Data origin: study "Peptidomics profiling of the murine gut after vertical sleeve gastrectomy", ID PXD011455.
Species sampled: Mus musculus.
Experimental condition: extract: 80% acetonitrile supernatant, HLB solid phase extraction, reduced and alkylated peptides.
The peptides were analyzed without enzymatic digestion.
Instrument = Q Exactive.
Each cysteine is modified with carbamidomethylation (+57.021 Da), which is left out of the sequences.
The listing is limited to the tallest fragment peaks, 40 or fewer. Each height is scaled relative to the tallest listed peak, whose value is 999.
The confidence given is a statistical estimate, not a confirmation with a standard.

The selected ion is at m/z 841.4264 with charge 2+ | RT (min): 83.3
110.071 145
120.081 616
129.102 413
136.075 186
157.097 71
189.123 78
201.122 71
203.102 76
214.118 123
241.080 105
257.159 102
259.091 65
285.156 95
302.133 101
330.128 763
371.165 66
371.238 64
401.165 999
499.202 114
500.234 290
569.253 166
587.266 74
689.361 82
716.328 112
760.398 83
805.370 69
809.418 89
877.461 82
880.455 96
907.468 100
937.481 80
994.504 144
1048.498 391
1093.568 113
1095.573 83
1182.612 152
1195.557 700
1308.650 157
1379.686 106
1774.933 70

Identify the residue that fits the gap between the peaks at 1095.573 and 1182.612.
The peaks are 87.039 apart, matching serine (S) with residue mass 87.032.

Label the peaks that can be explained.
189.123 y2+ +VA, 1095.573 y11+, 1182.612 y12+ +S, 259.091 b2+ +[+42.0106]-TD, 330.128 b3+ +A, 401.165 b4+ +A, 500.234 b5+ +V, 587.266 b6+ +S, 805.370 b8+ +FA, 1048.498 b10+ +KD, 1195.557 b11+ +F, 1308.650 b12+ +L, 1379.686 b13+ +A, 285.156 y4-H2O+, 241.080 b2-H2O+, 569.253 b6-H2O+, 716.328 b7-H2O+, 302.133 a3+, 129.102 int. GV-CO, 157.097 int. GV, 214.118 int. GGV, 120.081 immonium F

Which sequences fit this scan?
1. [+42.0106]-TDAAVSFAKDFLAGGVA	99%

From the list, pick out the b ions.
b2, b3, b4, b5, b6, b8, b10, b11, b12 and b13.

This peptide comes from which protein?
ADP/ATP translocase 2 (Slc25a5, P51881), residues 2 to 18.

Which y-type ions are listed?
y2, y11 and y12.